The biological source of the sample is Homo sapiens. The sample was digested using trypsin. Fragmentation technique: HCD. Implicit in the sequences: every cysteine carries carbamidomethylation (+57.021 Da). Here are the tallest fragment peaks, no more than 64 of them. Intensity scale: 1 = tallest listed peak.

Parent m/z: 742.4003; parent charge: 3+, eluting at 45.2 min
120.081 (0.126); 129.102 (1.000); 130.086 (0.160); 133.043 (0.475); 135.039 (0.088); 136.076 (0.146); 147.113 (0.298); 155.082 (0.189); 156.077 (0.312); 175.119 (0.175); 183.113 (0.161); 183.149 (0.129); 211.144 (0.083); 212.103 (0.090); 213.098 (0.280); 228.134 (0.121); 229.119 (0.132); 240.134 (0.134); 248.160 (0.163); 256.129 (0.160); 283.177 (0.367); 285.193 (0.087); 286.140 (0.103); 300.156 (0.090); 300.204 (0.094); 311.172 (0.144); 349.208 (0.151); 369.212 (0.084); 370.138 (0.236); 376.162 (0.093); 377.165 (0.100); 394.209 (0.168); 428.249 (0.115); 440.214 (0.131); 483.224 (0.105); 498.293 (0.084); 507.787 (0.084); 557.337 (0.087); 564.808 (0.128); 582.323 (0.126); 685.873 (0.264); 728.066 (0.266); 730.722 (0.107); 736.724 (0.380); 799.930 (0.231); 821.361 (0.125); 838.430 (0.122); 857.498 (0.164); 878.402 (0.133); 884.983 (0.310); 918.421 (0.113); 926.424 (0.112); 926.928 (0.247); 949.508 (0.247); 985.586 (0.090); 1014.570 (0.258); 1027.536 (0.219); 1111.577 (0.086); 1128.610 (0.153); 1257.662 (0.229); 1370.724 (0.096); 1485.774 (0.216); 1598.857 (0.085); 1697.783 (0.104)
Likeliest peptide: [Carbamyl]-KGVEGLIDIENPNRVAQTTK (confident, 99%)
PTMs: carbamylation on the N-terminus
Calculated mass: 2224.1812 Da
Mass error: -0.9 ppm
Matched intensity: 49%
Bonds covered: 12 of 19
Organism: Homo sapiens
Matched peaks: y1-H2O+ 129.102, precursor-NH3+++ 736.724, y16++ 884.983, y1+ 147.113, y12++ 685.873, y9+ 1014.570, y17++ 949.508, y14++ 799.930, y11+ 1257.662, y19++ 1027.536, y13+ 1485.774, y2+ 248.160, y1-NH3+ 130.086, y10+ 1128.610, y3+ 349.208, b3-NH3+ 311.172, b4-NH3+ 440.214, y10++ 564.808, b8-NH3+ 838.430, internal-GVE 286.140, y12+ 1370.724, a3+ 300.204, b2-NH3+ 212.103, internal-EGL 300.156, y10-NH3+ 1111.577, y14+ 1598.857, y9++ 507.787